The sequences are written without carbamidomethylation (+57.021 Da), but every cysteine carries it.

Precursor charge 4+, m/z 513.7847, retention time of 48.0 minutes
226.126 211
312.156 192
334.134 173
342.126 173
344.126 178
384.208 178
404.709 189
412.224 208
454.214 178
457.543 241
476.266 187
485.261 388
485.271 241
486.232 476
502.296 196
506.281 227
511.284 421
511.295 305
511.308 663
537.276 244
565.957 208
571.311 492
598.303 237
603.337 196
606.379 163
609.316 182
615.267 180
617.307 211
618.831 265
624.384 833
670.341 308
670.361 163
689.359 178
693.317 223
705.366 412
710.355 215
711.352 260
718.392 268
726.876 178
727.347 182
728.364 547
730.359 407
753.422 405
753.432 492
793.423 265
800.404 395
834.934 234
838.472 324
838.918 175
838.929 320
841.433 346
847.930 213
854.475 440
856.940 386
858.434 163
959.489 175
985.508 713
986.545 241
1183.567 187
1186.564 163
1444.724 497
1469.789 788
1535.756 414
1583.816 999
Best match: IILENGGKELMTEIKNHL
Certainty: firm, 99%
Modifications: none | Calculated mass: 2051.1085 Da | Explained intensity: 29% | Order not shown by the fragments: G6-L10, K15-L18
Peaks accounted for:
485.271	int EIKN
511.295	y4
609.316	y16(3+)
624.384	y5
726.876	y13-NH3(2+)
753.422	y6
847.930	y15-H2O(2+)
854.475	y7
856.940	y15(2+)
985.508	y8
1469.789	y13
1583.816	y14

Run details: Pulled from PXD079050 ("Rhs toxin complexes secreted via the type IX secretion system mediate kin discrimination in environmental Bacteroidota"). Species sampled: Chryseobacterium nematophagum. Conditions of this sample: material: culture supernatant (secreted proteins); genotype: wild type; time: overnight culture; extract: TCA precipitation. Digestion protease: trypsin. Spectrometer: timsTOF HT.